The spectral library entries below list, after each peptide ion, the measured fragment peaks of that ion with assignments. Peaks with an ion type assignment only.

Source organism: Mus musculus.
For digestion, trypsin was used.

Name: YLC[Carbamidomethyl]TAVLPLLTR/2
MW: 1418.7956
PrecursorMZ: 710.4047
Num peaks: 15
133.043 49 C(cam) immonium
136.076 98 Y immonium
175.119 44 y1
249.160 77 a2
277.154 28 b2
315.112 15 internal C[Carbamidomethyl]TA-H2O
333.122 22 internal C[Carbamidomethyl]TA
432.188 13 internal C[Carbamidomethyl]TAV
437.184 15 b3
599.388 100 y5
712.473 73 y6
811.540 90 y7
882.577 73 y8
983.626 93 y9
1143.655 74 y10
Est. probability: 99%

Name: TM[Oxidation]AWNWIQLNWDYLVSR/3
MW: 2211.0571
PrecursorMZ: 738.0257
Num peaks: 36
101.071 23 Q immonium
136.076 25 Y immonium
159.091 100 W immonium
175.119 21 y1
185.092 7 b2-CH4SO
214.155 9 internal IQ-CO
228.133 13 internal LN
242.149 25 internal IQ
249.090 41 b2
262.151 27 y2
273.134 15 internal WN-CO
301.128 21 internal WN
320.127 34 b3
361.219 24 y3
372.163 13 internal AWN
474.303 23 y4
478.215 12 a4
506.203 15 b4
603.225 8 b5-NH3
620.248 39 b5
637.366 100 y5
742.331 11 b6-CH4SO
752.393 85 y6
778.333 13 a6
789.304 24 b6-NH3
806.327 75 b6
902.381 14 b7-NH3
919.407 14 b7
938.470 82 y7
1035.491 17 y8-NH3
1052.515 99 y8
1148.568 17 y9-NH3
1165.598 70 y9
1275.650 8 y10-H2O
1276.633 32 y10-NH3
1293.657 55 y10
Est. probability: 99%

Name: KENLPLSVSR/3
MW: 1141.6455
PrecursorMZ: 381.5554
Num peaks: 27
158.092 7 y1-NH3
159.113 12 internal SV-CO
175.119 24 y1
187.107 9 internal SV
240.134 5 b2-H2O
245.124 16 y2-NH3
258.144 9 b2
262.151 21 y2
320.692 5 y6-H2O 2+
329.698 4 y6 2+
357.177 5 internal ENL
361.219 17 y3
372.187 14 b3
430.240 5 y4-H2O
431.226 4 y4-NH3
448.251 100 y4
457.277 8 a4
467.260 8 b4-H2O
468.244 20 b4-NH3
485.271 65 b4
543.325 7 y5-H2O
554.329 7 a5
561.335 26 y5
582.324 12 b5
640.378 5 y6-H2O
658.388 9 y6
695.407 4 b6
Est. probability: 99%